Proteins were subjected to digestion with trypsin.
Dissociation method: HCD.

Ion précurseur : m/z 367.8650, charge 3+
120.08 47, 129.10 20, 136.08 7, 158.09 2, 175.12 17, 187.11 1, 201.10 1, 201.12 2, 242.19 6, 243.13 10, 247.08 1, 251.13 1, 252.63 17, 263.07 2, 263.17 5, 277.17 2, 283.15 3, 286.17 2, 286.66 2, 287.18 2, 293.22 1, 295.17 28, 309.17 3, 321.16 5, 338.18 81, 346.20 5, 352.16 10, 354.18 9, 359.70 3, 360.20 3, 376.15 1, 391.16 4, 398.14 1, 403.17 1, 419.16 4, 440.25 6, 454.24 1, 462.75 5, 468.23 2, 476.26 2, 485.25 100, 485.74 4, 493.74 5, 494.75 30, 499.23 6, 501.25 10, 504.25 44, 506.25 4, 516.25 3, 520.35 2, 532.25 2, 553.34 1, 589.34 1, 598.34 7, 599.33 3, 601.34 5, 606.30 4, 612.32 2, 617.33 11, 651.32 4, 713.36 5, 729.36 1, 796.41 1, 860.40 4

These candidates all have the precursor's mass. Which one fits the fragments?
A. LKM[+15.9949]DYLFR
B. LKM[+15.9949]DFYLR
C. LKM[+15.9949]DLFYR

C.

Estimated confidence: very high, 99%
Identified fragments:
ion	m/z
y3	485.25
y2	338.18
imm. F	120.08
b4	504.25
y7²⁺	494.75
y1	175.12
b4²⁺	252.63
b5	617.33
y3²⁺	243.13
imm. Y	136.08
y4	598.34
b2	242.19
b4-CH4SO	440.25
y7-CH4SO²⁺	462.75
y2-NH3	321.16
y5	713.36
int(KM[+15.9949]D)	391.16
y6	860.40
b5²⁺	309.17
y1-NH3	158.09
a4	476.26
y3-NH3	468.23
int(M[+15.9949]D)	263.07
b5-CH4SO	553.34
a5	589.34
int(M[+15.9949]DL)	376.15
y6-CH4SO	796.41